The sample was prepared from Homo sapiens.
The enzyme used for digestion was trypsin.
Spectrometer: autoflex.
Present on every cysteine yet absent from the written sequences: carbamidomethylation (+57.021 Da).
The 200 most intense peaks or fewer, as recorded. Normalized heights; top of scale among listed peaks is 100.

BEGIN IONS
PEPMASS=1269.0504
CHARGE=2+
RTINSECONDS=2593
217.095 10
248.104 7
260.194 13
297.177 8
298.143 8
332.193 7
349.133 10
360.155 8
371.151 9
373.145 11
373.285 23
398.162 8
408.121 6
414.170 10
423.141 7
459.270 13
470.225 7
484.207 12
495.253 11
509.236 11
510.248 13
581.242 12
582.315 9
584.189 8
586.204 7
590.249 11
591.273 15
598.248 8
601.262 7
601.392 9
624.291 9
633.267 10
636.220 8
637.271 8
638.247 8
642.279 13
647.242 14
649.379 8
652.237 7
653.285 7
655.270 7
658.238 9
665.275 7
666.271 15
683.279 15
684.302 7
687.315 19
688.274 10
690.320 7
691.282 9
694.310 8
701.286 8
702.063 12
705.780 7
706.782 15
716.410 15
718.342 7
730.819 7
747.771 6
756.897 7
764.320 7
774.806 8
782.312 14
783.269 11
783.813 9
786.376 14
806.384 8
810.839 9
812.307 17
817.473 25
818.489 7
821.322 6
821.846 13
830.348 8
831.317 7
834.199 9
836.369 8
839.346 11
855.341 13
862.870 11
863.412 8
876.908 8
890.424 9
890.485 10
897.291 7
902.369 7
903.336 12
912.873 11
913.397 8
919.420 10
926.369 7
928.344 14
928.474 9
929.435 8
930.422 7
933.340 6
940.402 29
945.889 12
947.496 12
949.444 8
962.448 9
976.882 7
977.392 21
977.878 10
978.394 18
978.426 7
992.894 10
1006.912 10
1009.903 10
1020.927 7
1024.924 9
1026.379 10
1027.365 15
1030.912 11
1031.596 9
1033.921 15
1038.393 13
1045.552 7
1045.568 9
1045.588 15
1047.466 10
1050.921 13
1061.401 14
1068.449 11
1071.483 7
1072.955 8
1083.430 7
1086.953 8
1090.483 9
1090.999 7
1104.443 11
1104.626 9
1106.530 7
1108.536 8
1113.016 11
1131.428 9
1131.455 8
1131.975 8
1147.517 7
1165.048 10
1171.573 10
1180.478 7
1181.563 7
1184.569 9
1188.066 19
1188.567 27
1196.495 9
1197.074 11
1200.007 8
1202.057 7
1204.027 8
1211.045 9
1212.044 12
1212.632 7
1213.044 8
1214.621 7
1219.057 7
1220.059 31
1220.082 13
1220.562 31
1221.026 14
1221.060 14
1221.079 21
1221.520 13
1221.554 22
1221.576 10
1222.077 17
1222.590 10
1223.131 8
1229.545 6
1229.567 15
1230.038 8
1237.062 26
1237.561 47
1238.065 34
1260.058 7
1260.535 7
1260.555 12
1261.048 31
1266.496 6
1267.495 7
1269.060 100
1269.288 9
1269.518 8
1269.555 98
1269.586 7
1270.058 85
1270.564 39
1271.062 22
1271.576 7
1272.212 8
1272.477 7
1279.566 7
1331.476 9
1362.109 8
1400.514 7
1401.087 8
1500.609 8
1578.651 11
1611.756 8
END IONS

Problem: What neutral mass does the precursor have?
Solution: 2536.086 Da, where the mass equals 2 times (m/z − 1.00728).

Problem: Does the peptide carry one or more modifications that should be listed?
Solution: Yes, it bears oxidation on M4 and phosphorylation on S11.

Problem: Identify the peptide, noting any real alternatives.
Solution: GSYM(ox)EVEDNRS(ph)QVETDDLILK
Match confidence: fairly confident, 90%
Alternative assignments: GS(ph)YM(ox)EVEDNRSQVETDDLILK, doubtful, 5%
The fragments leave the site open.

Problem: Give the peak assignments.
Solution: 260.19: y2 | 373.29: y3 | 590.25: b10-H2O^2+ | 601.39: y5 | 655.27: a6 | 683.28: b6 | 716.41: y6 | 756.90: y13-H3PO4^2+ | 812.31: b7 | 817.47: y7 | 863.41: y14^2+ | 919.42: y15-NH3^2+ | 928.47: y16-H3PO4^2+ | 977.39: b17-H3PO4^2+ | 1026.38: b17^2+ | 1033.92: b18-H3PO4^2+ | 1045.57: y9 | 1090.48: b19-H3PO4^2+ | 1180.48: b10-NH3 | 1220.08: prec-H3PO4^2+ | 1237.06: prec-CH4SO^2+ | 1237.56: prec-CH4SO^2+ iso1 | 1238.07: prec-CH4SO^2+ iso2 | 1260.06: prec-H2O^2+ | 1260.56: prec-NH3^2+ | 1261.05: prec-NH3^2+ iso1 | 1266.50: b11-H3PO4 | 1267.50: b11-H3PO4 iso1 | 1269.06: prec^2+ | 1269.56: prec^2+ iso1 | 1270.06: prec^2+ iso2 | 1270.56: prec^2+ iso3

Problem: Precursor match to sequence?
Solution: theoretical_mz=1269.0593; error=-7.0 ppm.

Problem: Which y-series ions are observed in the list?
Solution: y2, y3, y5, y6, y7, y9 and y14.

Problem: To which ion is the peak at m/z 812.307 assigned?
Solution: m/z 812.307 is labelled b7, which refers to the first 7 residues (GSYMEVE), charge 1+.

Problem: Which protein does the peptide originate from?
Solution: Aquaporin-4 (AQP4, P55087), residues 275 to 295.